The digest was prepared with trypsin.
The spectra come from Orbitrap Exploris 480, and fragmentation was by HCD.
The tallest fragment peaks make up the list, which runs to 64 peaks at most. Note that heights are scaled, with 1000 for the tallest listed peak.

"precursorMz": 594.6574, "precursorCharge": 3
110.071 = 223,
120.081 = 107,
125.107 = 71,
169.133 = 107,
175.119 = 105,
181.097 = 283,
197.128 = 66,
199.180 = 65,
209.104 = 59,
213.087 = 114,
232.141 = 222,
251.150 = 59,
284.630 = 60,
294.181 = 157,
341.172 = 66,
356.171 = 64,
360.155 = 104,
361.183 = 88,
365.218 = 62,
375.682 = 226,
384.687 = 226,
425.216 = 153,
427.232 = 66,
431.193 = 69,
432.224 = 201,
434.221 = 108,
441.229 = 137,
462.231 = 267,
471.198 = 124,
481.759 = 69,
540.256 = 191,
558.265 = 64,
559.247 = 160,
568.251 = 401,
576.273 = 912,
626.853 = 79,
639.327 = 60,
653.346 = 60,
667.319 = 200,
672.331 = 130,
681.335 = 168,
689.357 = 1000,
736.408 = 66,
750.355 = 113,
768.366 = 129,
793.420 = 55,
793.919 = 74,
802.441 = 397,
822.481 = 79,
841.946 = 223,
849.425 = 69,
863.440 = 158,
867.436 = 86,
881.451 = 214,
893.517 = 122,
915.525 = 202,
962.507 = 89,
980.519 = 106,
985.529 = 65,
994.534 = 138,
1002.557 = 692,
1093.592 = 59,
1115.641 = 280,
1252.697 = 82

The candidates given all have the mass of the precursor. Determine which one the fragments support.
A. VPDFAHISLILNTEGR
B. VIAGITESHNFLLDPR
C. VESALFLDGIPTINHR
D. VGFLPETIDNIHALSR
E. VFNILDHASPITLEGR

(A)

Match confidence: 0.99
Peaks accounted for:
175.12  y(1) +R
232.14  y(2) +G
361.18  y(3) +E
181.10  y(3)^2
462.23  y(4) +T
576.27  y(5) +N
689.36  y(6) +L
802.44  y(7) +I
915.53  y(8) +L
1002.56  y(9) +S
1115.64  y(10) +I
1252.70  y(11) +H
626.85  y(11)^2
793.42  y(14)^2 +DFA
841.95  y(15)^2 +P
197.13  b(2) +VP
667.32  b(6)
867.44  b(8) +IS
434.22  b(8)^2
980.52  b(9) +L
558.27  y(5)-18
559.25  y(5)-17
672.33  y(6)-17
985.53  y(9)-17
849.43  b(8)-18
425.22  b(8)-18^2
962.51  b(9)-18
481.76  b(9)-18^2
169.13  a(2)
639.33  a(6)
209.10  internal AH
213.09  internal PD
251.15  internal HI
356.17  internal FAH
360.16  internal PDF
431.19  internal PDFA
471.20  internal DFAH
568.25  internal PDFAH
681.34  internal PDFAHI
110.07  imm. H
120.08  imm. F
793.92  y(14)^2+i